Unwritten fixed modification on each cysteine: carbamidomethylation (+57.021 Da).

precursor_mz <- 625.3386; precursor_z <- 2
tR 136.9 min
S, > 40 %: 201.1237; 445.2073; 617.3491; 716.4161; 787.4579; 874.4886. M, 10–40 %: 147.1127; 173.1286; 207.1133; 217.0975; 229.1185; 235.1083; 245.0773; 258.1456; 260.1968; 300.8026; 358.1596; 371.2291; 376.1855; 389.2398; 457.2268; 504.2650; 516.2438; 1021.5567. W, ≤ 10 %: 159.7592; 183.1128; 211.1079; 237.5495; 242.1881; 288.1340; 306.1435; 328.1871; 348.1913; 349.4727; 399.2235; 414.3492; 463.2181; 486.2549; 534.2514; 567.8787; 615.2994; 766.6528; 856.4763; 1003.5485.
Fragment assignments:
147.1127  y1
201.1237  a2
207.1133  FS-CO internal
211.1079  b2-H2O
217.0975  FS-H2O internal
229.1185  b2
235.1083  FS internal
242.1881  y2-H2O
245.0773  DE internal
258.1456  SAV internal
260.1968  y2
288.1340  FSA-H2O internal
306.1435  FSA internal
328.1871  VLD internal
348.1913  a3
358.1596  LDE internal
371.2291  y3-H2O
376.1855  b3
389.2398  y3
399.2235  AVLD internal
445.2073  b4-H2O
457.2268  VLDE internal
463.2181  b4
486.2549  y4-H2O
504.2650  y4
516.2438  b5-H2O
534.2514  b5
617.3491  y5
716.4161  y6
787.4579  y7
856.4763  y8-H2O
874.4886  y8
1003.5485  y9-H2O
1021.5567  y9
Best hit: [+27.9949]-SIFSAVLDELK
P(correct): 85%
Also possible: none in contention
Modified residues: formylation on the N-terminus
Elemental formula: C57H92N12O19
Error: +2.0 ppm
Explained intensity: 91%
Protein: Carbamoyl-phosphate synthase [ammonia], mitochondrial (Cps1, P07756)
Location: 1090-1100
Organism: Rattus norvegicus

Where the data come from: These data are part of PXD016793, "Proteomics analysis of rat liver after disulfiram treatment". Organism of origin: Rattus norvegicus. Experimental condition: strain: Sprague-Dawley; material: liver; treatment: none (standard diet alone); dose: 0 mg/kg body weight; medium: standard diet; time: 12 weeks. Peptides were generated by digestion with trypsin. Instrument: Q Exactive (fragmentation by HCD).